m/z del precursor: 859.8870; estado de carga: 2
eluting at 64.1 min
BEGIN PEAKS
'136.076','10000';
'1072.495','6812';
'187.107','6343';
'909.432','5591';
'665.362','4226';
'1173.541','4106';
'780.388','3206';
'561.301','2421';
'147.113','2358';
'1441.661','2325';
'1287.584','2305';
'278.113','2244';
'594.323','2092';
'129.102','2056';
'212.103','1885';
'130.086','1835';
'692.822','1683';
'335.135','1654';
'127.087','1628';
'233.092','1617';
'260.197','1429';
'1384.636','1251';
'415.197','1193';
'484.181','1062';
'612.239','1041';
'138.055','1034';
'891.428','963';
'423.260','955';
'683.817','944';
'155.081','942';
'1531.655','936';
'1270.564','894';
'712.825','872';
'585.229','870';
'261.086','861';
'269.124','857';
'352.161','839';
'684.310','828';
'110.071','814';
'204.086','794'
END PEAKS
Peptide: YNGPNTYEDAGNYIK
How sure: 0.99
Modified residues: none; Elemental formula: C76H107N19O27; Mass error: +0.6 ppm; Matched intensity: 78%; Backbone bonds with an ion: 12 of 14; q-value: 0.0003; Termini: one end was not made by the enzyme
Marked peaks: 147.113 = y1+; 260.197 = y2+; 423.260 = y3+; 594.323 = y5+; 665.362 = y6+; 780.388 = y7+; 909.432 = y8+; 1072.495 = y9+; 1173.541 = y10+; 1287.584 = y11+; 1384.636 = y12+; 692.822 = y12++; 1441.661 = y13+; 278.113 = b2+; 335.135 = b3+; 129.102 = y1-H2O+; 130.086 = y1-NH3+; 891.428 = y8-H2O+; 1270.564 = y11-NH3+; 683.817 = y12-H2O++; 684.310 = y12-NH3++; 712.825 = y13-NH3++; 261.086 = b2-NH3+; 127.087 = internal GP-CO; 155.081 = internal GP; 212.103 = internal PN; 269.124 = internal NGP; 136.076 = immonium Y

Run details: The sample under study is from Bos taurus. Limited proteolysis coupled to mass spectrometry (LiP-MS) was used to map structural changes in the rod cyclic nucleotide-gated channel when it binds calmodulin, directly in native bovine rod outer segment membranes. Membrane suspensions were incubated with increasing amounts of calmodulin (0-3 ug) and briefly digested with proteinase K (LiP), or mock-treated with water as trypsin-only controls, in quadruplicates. Conditions of this sample: material: rod outer segment membranes. Proteins were subjected to digestion with trypsin. Fragmentation by HCD; spectra measured on Orbitrap Exploris 480.